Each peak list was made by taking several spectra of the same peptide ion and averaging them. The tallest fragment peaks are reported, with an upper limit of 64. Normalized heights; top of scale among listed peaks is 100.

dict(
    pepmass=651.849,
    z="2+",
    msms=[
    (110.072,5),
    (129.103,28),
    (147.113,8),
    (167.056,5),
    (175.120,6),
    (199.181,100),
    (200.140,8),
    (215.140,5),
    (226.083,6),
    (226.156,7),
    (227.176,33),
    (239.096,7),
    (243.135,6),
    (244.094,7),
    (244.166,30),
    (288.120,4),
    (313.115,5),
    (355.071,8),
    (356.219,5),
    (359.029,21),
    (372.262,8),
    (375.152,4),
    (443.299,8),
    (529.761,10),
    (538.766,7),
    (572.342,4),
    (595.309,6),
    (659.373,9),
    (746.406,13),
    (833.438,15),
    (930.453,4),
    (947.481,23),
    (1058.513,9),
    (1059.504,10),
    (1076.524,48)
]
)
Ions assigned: {"147.113": "y1+", "244.166": "y2+", "372.262": "y3+", "443.299": "y4+", "572.342": "y5+", "659.373": "y6+", "746.406": "y7+", "833.438": "y8+", "947.481": "y9+", "1076.524": "y10+", "538.766": "y10++", "595.309": "y11++", "227.176": "b2+", "356.219": "b3+", "129.103": "y1-H2O+", "226.156": "y2-H2O+", "930.453": "y9-NH3+", "1058.513": "y10-H2O+", "529.761": "y10-H2O++", "199.181": "a2+", "200.140": "int(AK)", "215.140": "int(IE-CO)", "226.083": "int(EN-H2O)", "243.135": "int(IE)", "244.094": "int(EN)", "288.120": "int(SEA)", "375.152": "int(SSEA)", "1059.504": "y10-H2O+ isotope"}
Putative peptide: LIENSSSEAKPK (confidence 0.99)
Calculated mass: 1301.6827 Da

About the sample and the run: Taxonomy: Escherichia coli. Fragmentation used: HCD.